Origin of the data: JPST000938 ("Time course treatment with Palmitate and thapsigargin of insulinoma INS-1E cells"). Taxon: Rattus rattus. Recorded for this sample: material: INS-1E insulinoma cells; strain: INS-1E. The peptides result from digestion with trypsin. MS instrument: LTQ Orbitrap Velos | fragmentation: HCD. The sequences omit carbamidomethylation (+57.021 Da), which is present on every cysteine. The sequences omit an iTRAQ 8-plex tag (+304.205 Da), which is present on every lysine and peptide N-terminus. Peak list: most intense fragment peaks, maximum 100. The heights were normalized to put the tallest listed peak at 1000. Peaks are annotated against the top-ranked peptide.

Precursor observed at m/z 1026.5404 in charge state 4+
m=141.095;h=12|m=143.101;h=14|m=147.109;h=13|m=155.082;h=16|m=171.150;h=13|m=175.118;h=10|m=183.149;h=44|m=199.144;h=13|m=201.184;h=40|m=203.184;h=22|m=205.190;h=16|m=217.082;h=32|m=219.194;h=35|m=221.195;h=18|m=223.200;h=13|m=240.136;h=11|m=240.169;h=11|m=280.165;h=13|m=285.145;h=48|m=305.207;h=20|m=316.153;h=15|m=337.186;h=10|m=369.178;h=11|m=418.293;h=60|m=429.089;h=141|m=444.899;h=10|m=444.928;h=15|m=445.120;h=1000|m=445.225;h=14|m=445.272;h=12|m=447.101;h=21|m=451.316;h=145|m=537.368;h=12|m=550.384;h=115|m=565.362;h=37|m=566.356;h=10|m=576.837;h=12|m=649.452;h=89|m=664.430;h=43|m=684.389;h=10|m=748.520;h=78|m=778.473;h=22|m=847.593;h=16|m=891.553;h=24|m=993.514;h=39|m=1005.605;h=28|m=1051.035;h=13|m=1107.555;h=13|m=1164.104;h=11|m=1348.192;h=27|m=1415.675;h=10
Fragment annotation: y1 +K at 451.316 | y2 +V at 550.384 | y3 +V at 649.452 | y4 +V at 748.520 | y5 +V at 847.593 | b1 +L at 418.293 | b2 +F at 565.362 | b3 +V at 664.430 | b5 +GG at 778.473 | b6 +L at 891.553 | b7 +N at 1005.605 | b23^2 at 1415.675 | a2 at 537.368 | int SEV at 316.153 | intact tag at 305.207 | b2 iso1 at 566.356
Plausible peptides: {"LFVGGLNFNTDEQALEDHFSSFGPISEVVVVK": 0.90}
Modified residues: only the fixed ones; Share of listed intensity explained: 29%; Cleavages seen: 12 of 31; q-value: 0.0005